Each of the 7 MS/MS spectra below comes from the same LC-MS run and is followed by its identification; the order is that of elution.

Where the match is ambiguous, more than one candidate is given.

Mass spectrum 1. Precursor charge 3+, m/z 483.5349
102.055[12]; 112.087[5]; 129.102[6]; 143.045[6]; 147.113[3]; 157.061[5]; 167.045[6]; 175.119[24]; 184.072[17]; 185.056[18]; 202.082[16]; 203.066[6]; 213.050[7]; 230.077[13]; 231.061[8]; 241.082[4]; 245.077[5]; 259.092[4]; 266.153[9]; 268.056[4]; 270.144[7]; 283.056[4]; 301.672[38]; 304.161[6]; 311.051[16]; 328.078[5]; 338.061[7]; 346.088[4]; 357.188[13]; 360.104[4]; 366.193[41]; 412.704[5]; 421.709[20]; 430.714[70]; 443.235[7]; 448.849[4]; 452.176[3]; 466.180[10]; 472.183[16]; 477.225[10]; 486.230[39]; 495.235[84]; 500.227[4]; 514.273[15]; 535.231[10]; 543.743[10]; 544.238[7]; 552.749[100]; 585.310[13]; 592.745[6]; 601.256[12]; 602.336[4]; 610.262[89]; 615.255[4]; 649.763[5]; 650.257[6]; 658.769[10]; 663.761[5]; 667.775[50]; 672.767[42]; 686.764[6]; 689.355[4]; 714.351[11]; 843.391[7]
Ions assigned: 175.119 y1 | 304.161 y2 | 266.153 y4(2+) | 602.336 y5 | 301.672 y5(2+) | 366.193 y6(2+) | 430.714 y7(2+) | 495.235 y8(2+) | 552.749 y9(2+) | 610.262 y10(2+) | 667.775 y11(2+) | 230.077 b2 | 443.235 y3-NH3 | 514.273 y4-NH3 | 585.310 y5-NH3 | 714.351 y6-NH3 | 357.188 y6-H2O(2+) | 843.391 y7-NH3 | 421.709 y7-H2O(2+) | 486.230 y8-H2O(2+) | 543.743 y9-H2O(2+) | 544.238 y9-NH3(2+) | 601.256 y10-H2O(2+) | 658.769 y11-H2O(2+) | 213.050 b2-NH3 | 328.078 b3-NH3 | 202.082 a2 | 203.066 DD-CO internal | 231.061 DD internal | 241.082 EE-H2O internal | 245.077 DE internal | 259.092 EE internal | 346.088 DDD internal | 360.104 DDE internal | 102.055 Imm-E | 112.087 Imm-R-NH3
Assignment: NDDDEEEAARER, confident
Source protein: Caldesmon (CALD1, Q05682)

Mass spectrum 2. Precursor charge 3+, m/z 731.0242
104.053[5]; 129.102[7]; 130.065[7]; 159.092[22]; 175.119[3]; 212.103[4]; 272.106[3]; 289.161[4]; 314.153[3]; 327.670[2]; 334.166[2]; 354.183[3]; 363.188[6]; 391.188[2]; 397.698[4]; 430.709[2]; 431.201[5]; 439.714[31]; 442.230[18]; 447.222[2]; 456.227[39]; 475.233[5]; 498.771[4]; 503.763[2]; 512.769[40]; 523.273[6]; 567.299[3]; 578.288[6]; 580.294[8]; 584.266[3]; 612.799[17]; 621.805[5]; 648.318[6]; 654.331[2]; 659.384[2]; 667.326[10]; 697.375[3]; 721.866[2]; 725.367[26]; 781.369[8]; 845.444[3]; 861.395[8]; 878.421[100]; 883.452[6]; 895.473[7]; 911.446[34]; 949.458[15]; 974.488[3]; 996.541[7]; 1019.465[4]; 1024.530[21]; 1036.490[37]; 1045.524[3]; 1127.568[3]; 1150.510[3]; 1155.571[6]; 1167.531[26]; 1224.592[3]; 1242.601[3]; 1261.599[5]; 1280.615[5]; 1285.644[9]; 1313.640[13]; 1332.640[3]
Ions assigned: 175.119 y1 | 289.161 y2 | 523.273 y4 | 580.294 y5 | 667.326 y6 | 334.166 y6(2+) | 781.369 y7 | 391.188 y7(2+) | 878.421 y8 | 439.714 y8(2+) | 949.458 y9 | 475.233 y9(2+) | 1036.490 y10 | 1167.531 y11 | 584.266 y11(2+) | 1280.615 y12 | 567.299 b5 | 654.331 b6 | 327.670 b6(2+) | 725.367 b7 | 363.188 b7(2+) | 911.446 b8 | 456.227 b8(2+) | 1024.530 b9 | 512.769 b9(2+) | 1155.571 b10 | 578.288 b10(2+) | 1242.601 b11 | 621.805 b11(2+) | 1313.640 b12 | 861.395 y8-NH3 | 430.709 y8-H2O(2+) | 431.201 y8-NH3(2+) | 1019.465 y10-NH3 | 1150.510 y11-NH3 | 354.183 b7-H2O(2+) | 447.222 b8-H2O(2+) | 503.763 b9-H2O(2+) | 1224.592 b11-H2O | 612.799 b11-H2O(2+) | 648.318 b12-H2O(2+) | 697.375 a7 | 883.452 a8 | 996.541 a9 | 1285.644 a12 | 212.103 PN internal | 104.053 Imm-M | 159.092 Imm-W
Assignment: TRHTASAWLMSAPNSGPHNR, confident
Source protein: N-acetylmuramoyl-L-alanine amidase (PGLYRP2, Q96PD5)
Probably co-isolated: KATDAEADVASLNR (2+), giving 659.384 y6 | 845.444 y8 | 974.488 y9 | 1045.524 y10 | 1261.599 y12 | 1332.640 y13

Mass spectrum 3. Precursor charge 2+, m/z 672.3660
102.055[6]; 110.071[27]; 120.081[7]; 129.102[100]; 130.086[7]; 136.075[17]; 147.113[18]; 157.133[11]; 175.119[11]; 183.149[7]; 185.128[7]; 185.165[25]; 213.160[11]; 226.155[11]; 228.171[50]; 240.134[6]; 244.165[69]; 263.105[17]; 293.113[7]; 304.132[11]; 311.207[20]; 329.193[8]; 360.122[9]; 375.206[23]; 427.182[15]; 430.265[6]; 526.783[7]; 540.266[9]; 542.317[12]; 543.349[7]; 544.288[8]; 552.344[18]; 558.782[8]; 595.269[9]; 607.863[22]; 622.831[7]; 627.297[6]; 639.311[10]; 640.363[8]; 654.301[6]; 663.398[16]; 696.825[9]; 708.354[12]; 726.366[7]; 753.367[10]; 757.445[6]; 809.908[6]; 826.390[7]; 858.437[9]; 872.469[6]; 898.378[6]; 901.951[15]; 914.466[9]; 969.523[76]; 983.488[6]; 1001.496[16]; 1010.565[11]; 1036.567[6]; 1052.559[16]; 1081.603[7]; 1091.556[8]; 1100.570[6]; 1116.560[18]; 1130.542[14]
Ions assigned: 147.113 y1 | 244.165 y2 | 430.265 y4 | 543.349 y5 | 757.445 y7 | 872.469 y8 | 969.523 y9 | 1116.560 y10 | 558.782 y10(2+) | 622.831 y11(2+) | 228.171 b2 | 375.206 b3 | 914.466 b8 | 1001.496 b9 | 1100.570 b10 | 129.102 y1-H2O | 130.086 y1-NH3 | 226.155 y2-H2O | 640.363 y6-H2O | 1052.559 y10-CH4SO | 526.783 y10-CH4SO(2+) | 311.207 b3-CH4SO | 983.488 b9-H2O | 1036.567 b10-CH4SO | 360.122 M[Oxidation]PD internal | 427.182 PDVD internal | 540.266 PDVDI internal | 627.297 PDVDIS internal
Assignment: VKM[Oxidation]PDVDISVPK, confident
Source protein: Neuroblast differentiation-associated protein AHNAK (AHNAK, Q09666)

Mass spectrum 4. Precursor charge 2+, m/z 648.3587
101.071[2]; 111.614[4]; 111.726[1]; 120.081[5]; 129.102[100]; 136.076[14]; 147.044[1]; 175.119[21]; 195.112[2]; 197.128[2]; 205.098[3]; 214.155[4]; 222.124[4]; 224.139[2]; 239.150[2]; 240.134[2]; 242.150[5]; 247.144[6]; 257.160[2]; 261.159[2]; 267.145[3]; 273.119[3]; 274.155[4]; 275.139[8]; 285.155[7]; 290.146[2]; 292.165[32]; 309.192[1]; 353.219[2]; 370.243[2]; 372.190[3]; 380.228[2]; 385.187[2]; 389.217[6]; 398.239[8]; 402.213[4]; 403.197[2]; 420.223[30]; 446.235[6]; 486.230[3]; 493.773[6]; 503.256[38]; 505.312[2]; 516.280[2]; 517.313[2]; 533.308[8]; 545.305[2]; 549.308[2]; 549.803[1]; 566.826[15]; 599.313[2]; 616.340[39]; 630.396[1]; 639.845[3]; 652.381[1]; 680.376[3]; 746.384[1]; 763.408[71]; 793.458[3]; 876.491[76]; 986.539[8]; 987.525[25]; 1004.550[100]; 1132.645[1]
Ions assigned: 175.119 y1 | 290.146 y2 | 389.217 y3 | 446.235 y4 | 503.256 y5 | 616.340 y6 | 763.408 y7 | 876.491 y8 | 1004.550 y9 | 1132.645 y10 | 566.826 y10(2+) | 292.165 b2 | 420.223 b3 | 533.308 b4 | 680.376 b5 | 793.458 b6 | 273.119 y2-NH3 | 372.190 y3-NH3 | 486.230 y5-NH3 | 599.313 y6-NH3 | 746.384 y7-NH3 | 986.539 y9-H2O | 987.525 y9-NH3 | 493.773 y9-H2O(2+) | 274.155 b2-H2O | 275.139 b2-NH3 | 402.213 b3-H2O | 403.197 b3-NH3 | 516.280 b4-NH3 | 505.312 a4 | 652.381 a5 | 639.845 prec-NH3(2+) | 214.155 QL-CO internal | 242.150 QL internal | 257.160 KQ internal | 261.159 LF internal | 370.243 KQL internal | 517.313 KQLF internal | 101.071 Imm-Q | 120.081 Imm-F | 136.076 Imm-Y
Assignment: YKQLFLGGVDR, confident
Source protein: ADP/ATP translocase 1 (SLC25A4, P12235)

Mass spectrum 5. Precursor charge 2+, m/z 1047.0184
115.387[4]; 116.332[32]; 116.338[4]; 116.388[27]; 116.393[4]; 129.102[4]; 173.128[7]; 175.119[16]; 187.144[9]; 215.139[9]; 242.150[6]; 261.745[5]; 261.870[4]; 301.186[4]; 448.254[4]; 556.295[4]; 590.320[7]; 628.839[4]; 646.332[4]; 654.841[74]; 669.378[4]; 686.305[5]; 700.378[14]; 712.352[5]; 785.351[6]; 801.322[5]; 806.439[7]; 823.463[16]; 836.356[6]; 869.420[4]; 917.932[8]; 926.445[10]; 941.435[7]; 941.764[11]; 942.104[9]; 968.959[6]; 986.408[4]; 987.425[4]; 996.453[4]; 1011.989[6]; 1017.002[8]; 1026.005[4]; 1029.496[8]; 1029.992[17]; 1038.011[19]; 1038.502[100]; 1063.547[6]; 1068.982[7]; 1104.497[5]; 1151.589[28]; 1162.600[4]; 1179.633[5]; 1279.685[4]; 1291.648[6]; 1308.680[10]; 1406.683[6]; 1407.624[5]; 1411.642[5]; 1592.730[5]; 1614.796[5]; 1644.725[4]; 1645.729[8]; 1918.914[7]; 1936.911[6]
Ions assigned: 175.119 y1 | 823.463 y6 | 1179.633 y9 | 590.320 y9(2+) | 1308.680 y10 | 654.841 y10(2+) | 712.352 y11(2+) | 869.420 y13(2+) | 926.445 y14(2+) | 242.150 b2 | 785.351 b6 | 1407.624 b11 | 1918.914 b15 | 556.295 y4-NH3 | 669.378 y5-NH3 | 806.439 y6-NH3 | 1063.547 y8-NH3 | 1162.600 y9-NH3 | 1291.648 y10-NH3 | 646.332 y10-NH3(2+) | 1406.683 y11-NH3 | 917.932 y14-NH3(2+) | 1038.011 prec-H2O(2+) | 1038.502 prec-NH3(2+)
Assignment: IQNQWDEVQEHLQNRR, confident
Source protein: Dystrophin (DMD, P11532)
Probably co-isolated: TLTPGGHAEHDGQPYC[Carbamidomethyl]HKPC[Carbamidomethyl]YGILFGPK (3+), giving 215.139 b2 | 301.186 y3 | 448.254 y4 | 1151.589 y10 | 1279.685 y11

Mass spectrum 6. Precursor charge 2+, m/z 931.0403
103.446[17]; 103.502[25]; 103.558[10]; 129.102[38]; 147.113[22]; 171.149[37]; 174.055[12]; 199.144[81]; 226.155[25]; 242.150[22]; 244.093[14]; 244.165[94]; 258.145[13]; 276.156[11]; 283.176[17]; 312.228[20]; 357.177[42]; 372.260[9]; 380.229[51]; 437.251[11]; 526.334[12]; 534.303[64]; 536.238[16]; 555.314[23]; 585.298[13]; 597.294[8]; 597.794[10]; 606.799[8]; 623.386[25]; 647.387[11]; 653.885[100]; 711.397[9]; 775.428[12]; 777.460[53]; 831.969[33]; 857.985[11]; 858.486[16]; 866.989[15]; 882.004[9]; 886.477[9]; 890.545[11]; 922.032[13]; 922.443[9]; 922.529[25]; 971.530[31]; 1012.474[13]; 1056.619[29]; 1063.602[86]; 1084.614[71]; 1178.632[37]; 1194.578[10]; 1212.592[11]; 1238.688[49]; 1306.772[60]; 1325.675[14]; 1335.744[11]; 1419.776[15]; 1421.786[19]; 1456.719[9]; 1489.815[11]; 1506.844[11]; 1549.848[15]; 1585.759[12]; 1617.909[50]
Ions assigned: 147.113 y1 | 244.165 y2 | 372.260 y3 | 526.334 y5 | 623.386 y6 | 777.460 y8 | 890.545 y9 | 1306.772 y12 | 653.885 y12(2+) | 1421.786 y13 | 711.397 y13(2+) | 1549.848 y14 | 775.428 y14(2+) | 831.969 y15(2+) | 199.144 b2 | 312.228 b3 | 555.314 b5 | 971.530 b8 | 1084.614 b9 | 1238.688 b11 | 1335.744 b12 | 1489.815 b14 | 1617.909 b15 | 857.985 b16(2+) | 129.102 y1-H2O | 226.155 y2-H2O | 534.303 b9-NH3(2+) | 171.149 a2 | 1056.619 a9 | 922.032 prec-H2O(2+) | 922.529 prec-NH3(2+) | 242.150 IQ internal | 244.093 QD internal | 283.176 PGK internal | 357.177 IQD internal | 380.229 PPGK internal | 858.486 b16(2+) iso1
Assignment: VVIQDPYRLPGPPGKPK, confident
Source protein: Titin (TTN, Q8WZ42)

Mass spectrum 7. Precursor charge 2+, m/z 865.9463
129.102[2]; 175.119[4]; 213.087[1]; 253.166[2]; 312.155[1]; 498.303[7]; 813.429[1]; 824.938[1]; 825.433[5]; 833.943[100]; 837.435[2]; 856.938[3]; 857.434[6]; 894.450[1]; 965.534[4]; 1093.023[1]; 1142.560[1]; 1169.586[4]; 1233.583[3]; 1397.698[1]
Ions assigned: 175.119 y1 | 1233.583 y11 | 498.303 b4 | 837.435 b7 | 894.450 b8 | 1169.586 y11-CH4SO | 1397.698 y13-CH4SO | 253.166 b2-NH3 | 833.943 prec-CH4SO(2+) | 856.938 prec-H2O(2+) | 857.434 prec-NH3(2+)
Assignment: IRIDAMHGVM[Oxidation]GPYVR, fairly confident
Source protein: Phosphoglucomutase-like protein 5 (PGM5, Q15124)

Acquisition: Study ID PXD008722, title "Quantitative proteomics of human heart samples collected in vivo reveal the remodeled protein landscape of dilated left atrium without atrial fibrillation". Source species: Homo sapiens. Recorded for this sample: material: right atrium biopsy; clinical group: mitral valve regurgitation; fraction: 5. Digest: trypsin. The instrument in this experiment was Q Exactive; ions were fragmented by HCD.